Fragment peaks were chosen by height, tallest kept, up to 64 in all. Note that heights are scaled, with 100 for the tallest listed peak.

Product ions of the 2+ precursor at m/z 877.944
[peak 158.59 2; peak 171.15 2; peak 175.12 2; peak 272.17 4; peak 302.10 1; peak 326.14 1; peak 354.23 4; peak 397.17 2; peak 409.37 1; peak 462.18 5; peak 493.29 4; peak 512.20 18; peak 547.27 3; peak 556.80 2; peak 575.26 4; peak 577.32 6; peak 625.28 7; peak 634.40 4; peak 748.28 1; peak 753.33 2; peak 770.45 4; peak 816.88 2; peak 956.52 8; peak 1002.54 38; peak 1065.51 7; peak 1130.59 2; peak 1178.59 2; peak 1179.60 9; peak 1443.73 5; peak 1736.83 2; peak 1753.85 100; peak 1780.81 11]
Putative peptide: [-17.0265]-QVDADLQPAGSLPHAPR, 0.99
Calculated mass: 1753.8747 Da | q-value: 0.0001 | Species: Homo sapiens | Measured neutral mass: 1753.873 Da
Peak assignments:
[peak 158.59 2 = ?; peak 171.15 2 = ?; peak 175.12 2 = y1; peak 272.17 4 = y2; peak 302.10 1 = internal DAD; peak 326.14 1 = b3; peak 354.23 4 = ?; peak 397.17 2 = b4; peak 409.37 1 = ?; peak 462.18 5 = ?; peak 493.29 4 = ?; peak 512.20 18 = b5; peak 547.27 3 = ?; peak 556.80 2 = y11-H2O++; peak 575.26 4 = ?; peak 577.32 6 = y5; peak 625.28 7 = b6; peak 634.40 4 = ?; peak 748.28 1 = ?; peak 753.33 2 = b7; peak 770.45 4 = ?; peak 816.88 2 = ?; peak 956.52 8 = ?; peak 1002.54 38 = y10; peak 1065.51 7 = ?; peak 1130.59 2 = y11; peak 1178.59 2 = b12; peak 1179.60 9 = ?; peak 1443.73 5 = ?; peak 1736.83 2 = ?; peak 1753.85 100 = ?; peak 1780.81 11 = ?]

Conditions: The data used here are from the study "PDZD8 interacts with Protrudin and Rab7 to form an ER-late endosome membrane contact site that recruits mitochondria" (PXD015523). The sample material stems from Homo sapiens. Conditions of this sample: strain: HCT116; material: cells; treatment: DSP crosslinking; extract: immunoprecipitation, on-bead tryptic digest. Digestion enzyme: trypsin. The instrument in this experiment was Q Exactive Plus. The software merged each recognised isotope cluster into one peak at charge 1.